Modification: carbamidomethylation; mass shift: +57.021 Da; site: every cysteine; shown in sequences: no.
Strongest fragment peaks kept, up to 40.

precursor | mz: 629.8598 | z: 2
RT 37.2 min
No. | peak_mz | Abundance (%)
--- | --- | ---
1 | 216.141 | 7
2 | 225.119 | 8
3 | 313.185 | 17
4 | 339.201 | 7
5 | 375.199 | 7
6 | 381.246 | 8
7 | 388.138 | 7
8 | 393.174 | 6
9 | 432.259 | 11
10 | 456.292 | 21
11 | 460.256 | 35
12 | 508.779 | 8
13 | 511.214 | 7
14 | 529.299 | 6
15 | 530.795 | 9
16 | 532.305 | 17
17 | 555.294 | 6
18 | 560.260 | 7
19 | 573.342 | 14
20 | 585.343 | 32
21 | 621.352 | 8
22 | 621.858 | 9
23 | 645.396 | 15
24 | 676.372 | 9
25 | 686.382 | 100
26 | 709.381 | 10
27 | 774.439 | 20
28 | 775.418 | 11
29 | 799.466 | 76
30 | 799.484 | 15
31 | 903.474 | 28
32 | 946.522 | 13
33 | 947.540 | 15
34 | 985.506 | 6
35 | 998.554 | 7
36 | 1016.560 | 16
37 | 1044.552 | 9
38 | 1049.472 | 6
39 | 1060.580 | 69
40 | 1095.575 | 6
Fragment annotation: 456.292 y4, 585.343 y5 +E, 686.382 y6 +T, 799.466 y7 +L, 946.522 y8 +F, 1060.580 y9 +N, 530.795 y9(2+), 313.185 b3 +VVN, 460.256 b4 +F, 573.342 b5 +L, 432.259 a4, 621.352 precursor-17(2+), 621.858 precursor-17(2+)+i
Rank 1: VVNFLTEPARL
Confidence in the match: 99%
Modified residues: none; Calculated monoisotopic mass: 1257.7081 Da; Precursor error: -2.4 ppm; Bond coverage: 6 of 10; Precursor neutral mass: 1257.705 Da; Order not shown by the fragments: P8-L11

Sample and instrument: Derived from Nicotiana benthamiana. The proteins were cleaved with trypsin.